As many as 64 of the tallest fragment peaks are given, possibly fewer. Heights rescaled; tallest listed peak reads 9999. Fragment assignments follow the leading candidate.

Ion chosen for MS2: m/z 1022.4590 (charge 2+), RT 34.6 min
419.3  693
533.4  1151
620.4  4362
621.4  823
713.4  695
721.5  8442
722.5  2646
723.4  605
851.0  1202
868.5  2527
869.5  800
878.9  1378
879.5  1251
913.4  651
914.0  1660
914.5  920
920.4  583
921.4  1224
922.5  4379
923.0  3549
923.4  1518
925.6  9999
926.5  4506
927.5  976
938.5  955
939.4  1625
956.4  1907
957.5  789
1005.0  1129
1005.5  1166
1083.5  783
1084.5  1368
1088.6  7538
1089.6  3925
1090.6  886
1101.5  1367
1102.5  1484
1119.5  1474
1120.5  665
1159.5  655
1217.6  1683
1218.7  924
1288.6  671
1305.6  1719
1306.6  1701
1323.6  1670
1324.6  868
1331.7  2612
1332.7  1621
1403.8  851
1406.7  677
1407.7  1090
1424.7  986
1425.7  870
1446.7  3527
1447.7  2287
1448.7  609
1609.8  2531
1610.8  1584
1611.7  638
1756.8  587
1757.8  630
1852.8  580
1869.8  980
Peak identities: 419.3 y3 +MIR, 533.4 y4 +N, 620.4 y5 +S, 721.5 y6 +T, 868.5 y7 +F, 925.6 y8 +G, 1088.6 y9 +Y, 1217.6 y10 +E, 1331.7 y11 +N, 1446.7 y12 +D, 1609.8 y13 +Y, 878.9 y14++ +F, 922.5 y15++ +S, 713.4 b6, 956.4 b8 +NE, 1119.5 b9 +Y, 1323.6 b11 +GF, 1424.7 b12 +T, 1869.8 b16, 913.4 y15-H2O++, 938.5 b8-H2O, 939.4 b8-NH3, 1101.5 b9-H2O, 1102.5 b9-NH3, 1159.5 b10-NH3, 1305.6 b11-H2O, 1406.7 b12-H2O, 1407.7 b12-NH3, 1852.8 b16-NH3, 621.4 y5 isotope, 722.5 y6 isotope, 869.5 y7 isotope, 926.5 y8 isotope, 957.5 b8 isotope, 1089.6 y9 isotope, 1120.5 b9 isotope, 1218.7 y10 isotope, 1324.6 b11 isotope, 1332.7 y11 isotope, 1425.7 b12 isotope, 1447.7 y12 isotope, 1610.8 y13 isotope
ID: TVSFYDNEYGFTSNMIR
Match confidence: very high
Chemical formula: C91H130N22O30S
Calculated monoisotopic mass: 2042.9044 Da
Precursor error: -0.5 ppm
Protein match: Glyceraldehyde-3-phosphate dehydrogenase, type I (Blon_0900, B7GQC0)
Neutral mass: 2042.903 Da
Order not fixed by the main ion series: T1-V2, M15-I16

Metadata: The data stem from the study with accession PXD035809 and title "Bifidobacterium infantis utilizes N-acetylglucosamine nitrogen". The study's record names Bifidobacterium longum subsp. infantis and Bifidobacterium longum subsp. infantis ATCC 15697 = JCM 1222 = DSM 20088. The peptides result from digestion with trypsin. Analysis was carried out on Orbitrap Fusion. Fragment masses are of low resolution, good to about 0.5 m/z.